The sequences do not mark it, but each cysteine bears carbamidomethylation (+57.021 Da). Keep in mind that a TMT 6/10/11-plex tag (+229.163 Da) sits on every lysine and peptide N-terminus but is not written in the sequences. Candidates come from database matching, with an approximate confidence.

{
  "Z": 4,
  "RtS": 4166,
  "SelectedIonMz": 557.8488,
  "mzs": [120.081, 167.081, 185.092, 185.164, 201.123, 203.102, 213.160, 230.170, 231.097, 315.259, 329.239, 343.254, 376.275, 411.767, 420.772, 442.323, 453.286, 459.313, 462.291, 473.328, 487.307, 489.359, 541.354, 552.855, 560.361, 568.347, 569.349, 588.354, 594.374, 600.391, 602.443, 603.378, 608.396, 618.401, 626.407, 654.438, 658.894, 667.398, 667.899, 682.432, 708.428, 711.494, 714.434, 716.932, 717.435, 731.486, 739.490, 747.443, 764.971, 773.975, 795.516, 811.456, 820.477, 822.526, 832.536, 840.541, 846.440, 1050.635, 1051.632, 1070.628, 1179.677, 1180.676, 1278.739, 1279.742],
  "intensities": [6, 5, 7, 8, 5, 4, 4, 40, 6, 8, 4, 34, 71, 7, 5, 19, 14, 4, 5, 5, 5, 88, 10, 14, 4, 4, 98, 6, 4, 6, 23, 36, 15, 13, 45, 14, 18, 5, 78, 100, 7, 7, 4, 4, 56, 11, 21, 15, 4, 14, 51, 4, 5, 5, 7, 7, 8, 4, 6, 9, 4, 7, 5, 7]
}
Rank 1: LPEILVETKEEIK (prob. 99%)
Mods: only the fixed ones
Molecular formula: C94[13C]12H181N18[15N]3O29
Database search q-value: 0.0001
Order not shown by the fragments: P2-E3
Ion assignments: 682.43 is b4, 569.35 is b3, 489.36 is y2, 667.90 is y7(2+), 376.28 is y1, 717.44 is y8(2+), 795.52 is b5, 230.17 is whole tag, 603.38 is y6(2+), 343.25 is b1, 658.89 is y7-H2O(2+), 747.44 is y4, 773.98 is y9(2+), 552.86 is y5(2+), 654.44 is a4, 618.40 is y3, 541.35 is a3, 185.16 is int(LV-CO), 315.26 is a1, 708.43 is y8-H2O(2+), 588.35 is int(ETK), 231.10 is int(ET), 600.39 is y3-H2O, 487.31 is int(KE), 459.31 is int(TK), 203.10 is int(ET-CO), 594.37 is y6-H2O(2+), 213.16 is int(LV), 764.97 is y9-H2O(2+)

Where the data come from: Species of origin: Mus musculus. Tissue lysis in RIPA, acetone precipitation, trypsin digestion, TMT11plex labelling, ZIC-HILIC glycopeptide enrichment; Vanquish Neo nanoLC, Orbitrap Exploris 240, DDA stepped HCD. Sample details: strain: C57BL/6N; sex: male and female mixed in TMT set. Proteins were digested with trypsin. Acquisition: HCD on Orbitrap Exploris 240.